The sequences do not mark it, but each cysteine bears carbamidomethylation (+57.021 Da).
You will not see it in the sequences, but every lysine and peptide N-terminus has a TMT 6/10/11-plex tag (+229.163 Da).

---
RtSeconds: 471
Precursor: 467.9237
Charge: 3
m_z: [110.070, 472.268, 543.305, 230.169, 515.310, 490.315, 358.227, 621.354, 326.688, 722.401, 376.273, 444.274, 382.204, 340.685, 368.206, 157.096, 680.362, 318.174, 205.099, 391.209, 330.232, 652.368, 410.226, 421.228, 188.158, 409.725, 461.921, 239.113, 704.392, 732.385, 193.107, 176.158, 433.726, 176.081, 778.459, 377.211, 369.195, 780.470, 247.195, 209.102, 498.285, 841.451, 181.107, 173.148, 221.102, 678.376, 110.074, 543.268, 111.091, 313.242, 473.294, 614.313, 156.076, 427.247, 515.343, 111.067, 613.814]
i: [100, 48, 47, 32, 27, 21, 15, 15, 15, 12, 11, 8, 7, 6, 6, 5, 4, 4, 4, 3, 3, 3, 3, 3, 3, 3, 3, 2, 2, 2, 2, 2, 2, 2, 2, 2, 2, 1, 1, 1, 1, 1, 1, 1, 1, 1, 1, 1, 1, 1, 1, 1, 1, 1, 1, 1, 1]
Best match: QNAHTMNK, 99%
Modifications: only the fixed ones | Molecular formula: C53[13C]8H102N16[15N]2O17S | Precursor mass error: -7.7 ppm | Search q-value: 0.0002 | Neutral mass: 1400.749 Da | Residues the ladder does not order: none
Fragment matches:
- y1, 376.273
- y2, 490.315
- y3, 621.354
- y4, 722.401
- b1, 358.227
- b2, 472.268
- b3, 543.305
- b4, 680.362
- b4^2, 340.685
- b5^2, 391.209
- y4-H2O, 704.392
- y5-H2O, 841.451
- y5-H2O^2, 421.228
- b5-H2O^2, 382.204
- a1, 330.232
- a2, 444.274
- a3, 515.310
- a4, 652.368
- p-H2O^3, 461.921
- internal AH-CO, 181.107
- internal AH, 209.102
- internal HT-H2O, 221.102
- internal HT, 239.113
- imm. H, 110.070
- tag ion, 230.169

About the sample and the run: Digestion enzyme: trypsin. Acquired with HCD fragmentation.